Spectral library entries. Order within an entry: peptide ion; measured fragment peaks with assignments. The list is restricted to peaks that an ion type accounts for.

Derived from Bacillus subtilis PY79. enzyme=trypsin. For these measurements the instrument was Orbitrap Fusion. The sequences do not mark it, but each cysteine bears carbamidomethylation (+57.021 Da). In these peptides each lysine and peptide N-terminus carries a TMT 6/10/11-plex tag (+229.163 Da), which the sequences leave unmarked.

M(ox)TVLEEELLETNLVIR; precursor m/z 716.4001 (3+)
{102.06, 29.6} E immonium
{175.12, 47.4} y(1)
{230.17, 37.3} whole tag
{241.08, 17.3} EE-H2O internal
{243.13, 19.5} LE internal
{259.09, 20.3} EE internal
{288.20, 15.7} y(2)
{513.32, 15.1} b(3)-CH4SO
{577.32, 51.3} b(3)
{614.40, 20.3} y(5)
{626.41, 16.3} b(4)-CH4SO
{690.41, 58.9} b(4)
{755.45, 27.5} b(5)-CH4SO
{819.45, 62.9} b(5)
{844.49, 100.0} y(7)
{884.49, 31.3} b(6)-CH4SO
{948.49, 47.3} b(6)
{957.57, 77.3} y(8)
{1013.54, 49.8} b(7)-CH4SO
{1070.66, 21.4} y(9)
{1077.53, 87.8} b(7)
Confidence in the match: high